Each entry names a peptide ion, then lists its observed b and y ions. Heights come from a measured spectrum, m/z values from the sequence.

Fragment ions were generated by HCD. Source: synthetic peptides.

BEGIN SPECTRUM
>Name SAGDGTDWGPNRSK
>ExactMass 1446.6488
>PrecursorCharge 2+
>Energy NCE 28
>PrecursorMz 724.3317
"mz","rel_int","Ion"
"147.113","10","y1+"
"159.076","18","b2+"
"216.098","8","b3+"
"234.145","14","y2+"
"331.125","19","b4+"
"388.146","3","b5+"
"390.246","4","y3+"
"422.725","3","y7++"
"480.238","3","y8++"
"489.194","3","b6+"
"530.762","4","y9++"
"559.273","100","y10++"
"601.342","24","y5+"
"604.221","50","b7+"
"607.763","8","b12++"
"616.786","12","y11++"
"645.297","72","y12++"
"658.363","69","y6+"
"680.816","18","y13++"
"790.300","6","b8+"
"844.442","91","y7+"
"959.469","22","y8+"
"1060.517","8","y9+"
"1117.538","19","y10+"
"1214.518","4","b12+"
"1232.565","3","y11+"
"1289.587","11","y12+"
"1301.551","3","b13+"
END SPECTRUM

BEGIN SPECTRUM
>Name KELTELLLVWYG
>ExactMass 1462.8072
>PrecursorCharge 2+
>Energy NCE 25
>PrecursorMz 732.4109
"mz","rel_int","Ion"
"239.103","29","y2+"
"425.182","25","y3+"
"470.789","11","b8++"
"520.324","9","b9++"
"613.363","15","b10++"
"694.895","11","b11++"
"714.403","6","b6+"
"827.487","11","b7+"
"940.571","29","b8+"
"1039.640","100","b9+"
"1225.719","49","b10+"
END SPECTRUM

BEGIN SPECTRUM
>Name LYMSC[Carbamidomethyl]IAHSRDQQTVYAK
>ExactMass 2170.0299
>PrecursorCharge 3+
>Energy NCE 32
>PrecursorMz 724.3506
"mz","rel_int","Ion"
"147.113","40","y1+"
"218.150","35","y2+"
"277.155","82","b2+"
"381.213","45","y3+"
"480.282","10","y4+"
"598.307","95","y10++"
"666.836","18","y11++"
"702.355","35","y12++"
"758.897","22","y13++"
"795.861","5","b13++"
"838.912","35","y14++"
"839.379","48","b7+"
"882.428","72","y15++"
"947.949","100","y16++"
"1029.480","30","y17++"
"1195.607","14","y10+"
"1332.666","7","y11+"
END SPECTRUM

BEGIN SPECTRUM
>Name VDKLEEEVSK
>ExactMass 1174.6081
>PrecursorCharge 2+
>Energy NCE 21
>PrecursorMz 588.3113
"mz","rel_int","Ion"
"215.103","8","b2+"
"234.145","15","y2+"
"333.213","9","y3+"
"343.198","18","b3+"
"456.282","23","b4+"
"462.256","14","y4+"
"481.264","100","y8++"
"538.777","44","y9++"
"585.324","15","b5+"
"591.298","17","y5+"
"714.367","12","b6+"
"720.341","42","y6+"
"833.425","55","y7+"
"843.409","6","b7+"
"942.478","12","b8+"
"961.520","11","y8+"
"1029.510","7","b9+"
"1076.547","4","y9+"
END SPECTRUM